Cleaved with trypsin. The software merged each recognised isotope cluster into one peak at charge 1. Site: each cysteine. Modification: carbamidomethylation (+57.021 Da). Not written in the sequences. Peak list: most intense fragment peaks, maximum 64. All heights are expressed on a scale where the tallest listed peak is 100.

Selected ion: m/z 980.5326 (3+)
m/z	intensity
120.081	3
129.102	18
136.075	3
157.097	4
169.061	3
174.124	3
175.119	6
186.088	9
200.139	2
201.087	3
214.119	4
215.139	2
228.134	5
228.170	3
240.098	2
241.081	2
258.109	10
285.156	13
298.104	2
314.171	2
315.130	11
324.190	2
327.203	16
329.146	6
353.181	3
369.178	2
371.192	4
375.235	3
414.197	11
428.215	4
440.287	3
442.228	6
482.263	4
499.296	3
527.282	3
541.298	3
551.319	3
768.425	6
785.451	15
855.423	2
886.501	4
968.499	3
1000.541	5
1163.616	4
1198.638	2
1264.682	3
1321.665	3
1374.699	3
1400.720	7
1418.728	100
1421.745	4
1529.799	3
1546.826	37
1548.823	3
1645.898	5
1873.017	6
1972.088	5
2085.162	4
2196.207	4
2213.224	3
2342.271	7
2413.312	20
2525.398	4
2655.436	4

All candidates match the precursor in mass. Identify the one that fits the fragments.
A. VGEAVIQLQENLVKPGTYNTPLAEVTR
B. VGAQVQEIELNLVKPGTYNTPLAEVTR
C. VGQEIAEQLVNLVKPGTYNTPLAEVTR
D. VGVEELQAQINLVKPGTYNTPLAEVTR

Select C (VGQEIAEQLVNLVKPGTYNTPLAEVTR). Ion matches (b and y): 12 for A, 13 for B, 22 for C and 12 for D.

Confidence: confident, 99%
What each peak is:
m/z 1418.728: y13
m/z 1546.826: y14
m/z 2413.312: y22
m/z 129.102: a2
m/z 327.203: internal LVN
m/z 785.451: y7
m/z 285.156: b3
m/z 414.197: b4
m/z 315.130: internal GQE
m/z 258.109: internal QE
m/z 186.088: internal GQ
m/z 2342.271: y21
m/z 1400.720: y13-H2O
m/z 442.228: internal QEIA
m/z 1873.017: y17
m/z 329.146: internal AEQ
m/z 768.425: y7-NH3
m/z 175.119: y1
m/z 1972.088: y18
m/z 1645.898: y15
m/z 228.134: internal NL
m/z 1000.541: y9
m/z 2655.436: y24
m/z 214.119: internal VN
m/z 371.192: internal QEI
m/z 157.097: b2
m/z 886.501: y8
m/z 2196.207: y20-NH3
m/z 428.215: internal GQEI
m/z 2085.162: y19
m/z 1321.665: y12
m/z 1529.799: y14-NH3
m/z 2213.224: y20
m/z 527.282: b5
m/z 440.287: internal LVNL
m/z 228.170: internal VK
m/z 968.499: b9
m/z 375.235: y3
m/z 201.087: internal AE
m/z 136.075: immonium Y
m/z 353.181: internal QEI-H2O
m/z 240.098: internal QE-H2O
m/z 855.423: b8
m/z 1198.638: y22-NH3^2+
m/z 200.139: internal NL-CO
m/z 314.171: internal EIA